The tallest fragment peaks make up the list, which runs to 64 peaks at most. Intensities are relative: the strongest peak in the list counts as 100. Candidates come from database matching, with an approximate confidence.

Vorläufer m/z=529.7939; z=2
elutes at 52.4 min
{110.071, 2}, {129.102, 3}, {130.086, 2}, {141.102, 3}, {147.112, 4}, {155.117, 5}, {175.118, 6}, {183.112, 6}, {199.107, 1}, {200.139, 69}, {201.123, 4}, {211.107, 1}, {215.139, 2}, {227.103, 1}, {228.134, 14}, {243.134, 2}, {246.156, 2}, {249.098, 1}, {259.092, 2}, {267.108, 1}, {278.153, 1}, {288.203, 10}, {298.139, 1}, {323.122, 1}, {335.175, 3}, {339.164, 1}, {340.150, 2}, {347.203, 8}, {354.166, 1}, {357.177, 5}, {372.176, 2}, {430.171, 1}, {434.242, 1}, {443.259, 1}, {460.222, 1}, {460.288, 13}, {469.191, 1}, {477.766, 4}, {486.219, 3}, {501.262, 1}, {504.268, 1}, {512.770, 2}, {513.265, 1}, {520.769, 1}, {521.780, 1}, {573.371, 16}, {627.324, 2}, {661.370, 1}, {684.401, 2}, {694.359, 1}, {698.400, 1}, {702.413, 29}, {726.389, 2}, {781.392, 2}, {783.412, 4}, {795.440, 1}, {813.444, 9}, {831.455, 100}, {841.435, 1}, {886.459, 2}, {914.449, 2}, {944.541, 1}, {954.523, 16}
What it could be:
  NIEEILTAR (99%)
Molecular formula: C45H79N13O16; Mass error: -3.3 ppm; Matched intensity: 72%; Bonds covered: 8 of 8; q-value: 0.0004; Protein match: DNL-type zinc finger protein (DNLZ, Q5SXM8); Residues: 124-132; Protein's organism: Homo sapiens; Precursor neutral mass: 1057.573 Da
Fragment ions:
{110.071, 2} (unknown), {129.102, 3} (unknown), {130.086, 2} (unknown), {141.102, 3} (unknown), {147.112, 4} (unknown), {155.117, 5} (unknown), {175.118, 6} (y1), {183.112, 6} (unknown), {199.107, 1} (unknown), {200.139, 69} (a2), {201.123, 4} (unknown), {211.107, 1} (b2-NH3), {215.139, 2} (LT internal), {227.103, 1} (unknown), {228.134, 14} (b2), {243.134, 2} (IE internal), {246.156, 2} (y2), {249.098, 1} (unknown), {259.092, 2} (EE internal), {267.108, 1} (unknown), {278.153, 1} (unknown), {288.203, 10} (unknown), {298.139, 1} (unknown), {323.122, 1} (unknown), {335.175, 3} (unknown), {339.164, 1} (b3-H2O), {340.150, 2} (b3-NH3), {347.203, 8} (y3), {354.166, 1} (IEE-H2O internal), {357.177, 5} (b3), {372.176, 2} (IEE internal), {430.171, 1} (unknown), {434.242, 1} (unknown), {443.259, 1} (y4-NH3), {460.222, 1} (unknown), {460.288, 13} (y4), {469.191, 1} (b4-NH3), {477.766, 4} (unknown), {486.219, 3} (b4), {501.262, 1} (unknown), {504.268, 1} (unknown), {512.770, 2} (unknown), {513.265, 1} (unknown), {520.769, 1} (unknown), {521.780, 1} (unknown), {573.371, 16} (y5), {627.324, 2} (unknown), {661.370, 1} (unknown), {684.401, 2} (y6-H2O), {694.359, 1} (unknown), {698.400, 1} (unknown), {702.413, 29} (y6), {726.389, 2} (unknown), {781.392, 2} (unknown), {783.412, 4} (unknown), {795.440, 1} (unknown), {813.444, 9} (unknown), {831.455, 100} (y7), {841.435, 1} (unknown), {886.459, 2} (unknown), {914.449, 2} (unknown), {944.541, 1} (y8), {954.523, 16} (unknown)

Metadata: The origin of the sample is Homo sapiens. Conditions of this sample: strain: HEK293T; material: cells; treatment: bait: NME4. The proteins had been digested by trypsin. Instrument and fragmentation method: Q Exactive HF, HCD.